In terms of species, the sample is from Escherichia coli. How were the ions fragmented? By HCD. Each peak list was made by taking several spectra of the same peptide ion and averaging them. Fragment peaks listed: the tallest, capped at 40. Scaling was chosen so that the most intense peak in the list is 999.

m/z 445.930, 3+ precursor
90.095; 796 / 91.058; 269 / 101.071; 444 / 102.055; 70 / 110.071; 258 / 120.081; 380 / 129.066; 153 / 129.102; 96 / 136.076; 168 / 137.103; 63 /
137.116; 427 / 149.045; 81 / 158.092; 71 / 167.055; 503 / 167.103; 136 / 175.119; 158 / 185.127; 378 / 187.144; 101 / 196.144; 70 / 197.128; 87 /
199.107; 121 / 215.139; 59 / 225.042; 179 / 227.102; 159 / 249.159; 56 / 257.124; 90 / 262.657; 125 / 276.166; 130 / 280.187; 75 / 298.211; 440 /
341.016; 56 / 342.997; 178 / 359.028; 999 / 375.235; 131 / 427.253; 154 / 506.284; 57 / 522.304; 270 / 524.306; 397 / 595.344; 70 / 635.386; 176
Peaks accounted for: 298.211 -> y2; 524.306 -> y4; 185.127 -> y1; 136.076 -> imm Y; 427.253 -> y3; 262.657 -> y4(2+); 102.055 -> imm E; 595.344 -> y5
First choice: K(+8)VYLASAAPEIR(+10) (highly likely, 90%)
Formula: C48[13C]12H100N10[15N]6O17; Protein: Amidophosphoribosyltransferase (purF, P0AG16); Species: Escherichia coli